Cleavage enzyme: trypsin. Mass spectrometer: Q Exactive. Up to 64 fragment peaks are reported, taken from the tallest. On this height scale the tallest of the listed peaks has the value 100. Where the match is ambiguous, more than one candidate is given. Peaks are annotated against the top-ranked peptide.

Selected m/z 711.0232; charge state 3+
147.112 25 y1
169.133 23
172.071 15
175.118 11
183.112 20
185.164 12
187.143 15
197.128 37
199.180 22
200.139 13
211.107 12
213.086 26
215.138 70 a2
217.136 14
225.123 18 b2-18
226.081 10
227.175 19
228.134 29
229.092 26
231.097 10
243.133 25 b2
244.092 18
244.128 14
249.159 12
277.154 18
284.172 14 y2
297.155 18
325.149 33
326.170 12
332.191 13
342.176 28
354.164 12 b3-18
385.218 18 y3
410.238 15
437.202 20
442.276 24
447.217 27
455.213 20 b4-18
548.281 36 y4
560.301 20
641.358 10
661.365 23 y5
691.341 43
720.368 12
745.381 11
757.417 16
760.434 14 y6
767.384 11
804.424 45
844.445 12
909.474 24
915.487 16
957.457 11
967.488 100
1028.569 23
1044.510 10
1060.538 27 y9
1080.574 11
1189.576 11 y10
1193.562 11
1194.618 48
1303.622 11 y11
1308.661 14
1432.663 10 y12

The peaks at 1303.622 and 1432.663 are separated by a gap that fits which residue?
Peak-to-peak difference 129.041; matches glutamate (E), residue mass 129.043.

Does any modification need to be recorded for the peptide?
None.

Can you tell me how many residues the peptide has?
18 residues long.

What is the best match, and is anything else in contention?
{"ELETLLENEGDQVIYTHK": "secure, 99%"}
Likely interfering peptide: INGGIYLMIDNAK/2 at m/z 711.38, with b2 228.134, y3 332.191, b4 342.176, y4 447.217, y5 560.301, y6 691.341, y7 804.424, y8 967.488, y9 1080.574, y11 1194.618, y12 1308.661